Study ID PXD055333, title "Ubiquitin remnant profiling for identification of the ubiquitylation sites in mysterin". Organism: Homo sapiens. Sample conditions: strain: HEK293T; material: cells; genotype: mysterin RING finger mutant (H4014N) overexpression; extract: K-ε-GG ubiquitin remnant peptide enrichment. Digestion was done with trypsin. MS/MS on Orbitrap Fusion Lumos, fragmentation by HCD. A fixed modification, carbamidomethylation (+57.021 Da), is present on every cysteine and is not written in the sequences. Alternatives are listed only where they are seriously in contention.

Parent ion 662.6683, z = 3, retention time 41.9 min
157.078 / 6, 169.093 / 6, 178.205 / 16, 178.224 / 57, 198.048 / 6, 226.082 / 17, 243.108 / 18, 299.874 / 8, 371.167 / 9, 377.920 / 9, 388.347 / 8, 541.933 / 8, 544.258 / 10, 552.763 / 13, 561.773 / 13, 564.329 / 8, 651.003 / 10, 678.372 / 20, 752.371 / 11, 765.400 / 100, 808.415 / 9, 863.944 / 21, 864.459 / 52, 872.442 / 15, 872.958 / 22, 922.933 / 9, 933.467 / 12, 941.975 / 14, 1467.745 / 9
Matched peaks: 564.329: y3, 678.372: y4, 765.400: y5, 864.459: y6, 808.415: y13^2+, 872.442: y14^2+, 243.108: b2, 371.167: b3, 561.773: b10^2+, 863.944: y14-NH3^2+, 226.082: b2-NH3, 552.763: b10-H2O^2+
Best candidate: NQQITHANNTVSNFK[GG]R (90%)
PTMs: a diglycine remnant of ubiquitin on K15
Monoisotopic mass: 1984.9827 Da
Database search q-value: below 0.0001
Protein match: Heat shock protein 105 kDa (HSPH1, Q92598)
Location: 54-69
Species: Homo sapiens
Stretches of unproven order: N1-Q2, I4-T10, F14-R16